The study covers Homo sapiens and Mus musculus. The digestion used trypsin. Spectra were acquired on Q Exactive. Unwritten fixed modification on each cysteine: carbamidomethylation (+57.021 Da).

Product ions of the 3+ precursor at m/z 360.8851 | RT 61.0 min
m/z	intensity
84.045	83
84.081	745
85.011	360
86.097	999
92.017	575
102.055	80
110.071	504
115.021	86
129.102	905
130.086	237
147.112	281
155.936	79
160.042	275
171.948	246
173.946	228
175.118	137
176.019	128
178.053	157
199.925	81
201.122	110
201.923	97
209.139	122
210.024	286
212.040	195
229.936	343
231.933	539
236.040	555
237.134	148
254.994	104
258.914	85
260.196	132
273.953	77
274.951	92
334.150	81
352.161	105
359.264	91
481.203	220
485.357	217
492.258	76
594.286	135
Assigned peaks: 147.112 y1 +K, 260.196 y2 +L, 359.264 y3 +V, 237.134 b2 +HV, 352.161 b3 +D, 481.203 b4 +E, 594.286 b5 +L, 129.102 y1-H2O, 130.086 y1-NH3, 334.150 b3-H2O, 209.139 a2, 84.045 imm. E-H2O, 84.081 imm. K-NH3, 86.097 imm. L/I, 102.055 imm. E, 110.071 imm. H
Best hit: HVDELKVLK - 99%
Modified residues: none | Formula: C49H85N13O14 | Theoretical neutral mass: 1079.6339 Da | Error: -0.4 ppm | Share of listed intensity explained: 49% | Bonds covered: 7 of 8 | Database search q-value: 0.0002 | Measured neutral mass: 1079.633 Da